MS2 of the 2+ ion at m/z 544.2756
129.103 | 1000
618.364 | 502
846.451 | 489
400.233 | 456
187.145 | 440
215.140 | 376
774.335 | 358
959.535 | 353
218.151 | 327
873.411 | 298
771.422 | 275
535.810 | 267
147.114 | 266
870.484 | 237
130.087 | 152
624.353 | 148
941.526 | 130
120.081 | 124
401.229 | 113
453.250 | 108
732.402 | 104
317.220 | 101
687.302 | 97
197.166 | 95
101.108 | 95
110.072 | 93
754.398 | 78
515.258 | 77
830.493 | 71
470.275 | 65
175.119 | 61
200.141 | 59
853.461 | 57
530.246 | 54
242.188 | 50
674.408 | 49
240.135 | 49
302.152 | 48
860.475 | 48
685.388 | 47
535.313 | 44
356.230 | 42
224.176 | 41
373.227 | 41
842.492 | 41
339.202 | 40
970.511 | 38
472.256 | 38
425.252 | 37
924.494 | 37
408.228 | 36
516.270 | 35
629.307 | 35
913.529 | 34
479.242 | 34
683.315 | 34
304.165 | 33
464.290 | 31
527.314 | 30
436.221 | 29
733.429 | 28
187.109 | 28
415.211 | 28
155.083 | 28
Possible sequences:
1. TLVSGDDPGAR	99%
PTMs: none; Elemental formula: C44H74N14O18; Monoisotopic mass: 1086.5306 Da; Precursor error: +5.6 ppm; Share of listed intensity explained: 25%; Protein: 3-hydroxyacyl-CoA dehydrogenase, NAD binding domain protein (DEACI_1576, A0A8S0WYR0); Location: 349-359; Taxon: Acididesulfobacillus acetoxydans; Neutral mass: 1086.537 Da; Stretches of unproven order: T1-L2, G5-D6, P8-A10
Peaks accounted for:
- 175.119: y1
- 187.145: a2
- 215.140: b2
- 400.233: y4
- 515.258: y5
- 687.302: y7
- 774.335: y8
- 873.411: y9
Likely also present: KLNNPGFVAK [z=2] - y1 147.114, y2 218.151, b2 242.188, y3 317.220, b3 356.230, y4 464.290, b4 470.275, y6 618.364, b6 624.353, y7 732.402, b7 771.422, y8 846.451, b8 870.484, b9 941.526, y9 959.535

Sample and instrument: Sample source (organism): Acididesulfobacillus acetoxydans. Sample details: strain: DSM 29876; material: cells; medium: anoxic basal medium with glycerol and yeast extract; time: mid-exponential phase; treatment: nitrate as electron acceptor (20 mM nitrate). enzyme=trypsin. Run on Orbitrap Exploris 480, fragmented with HCD.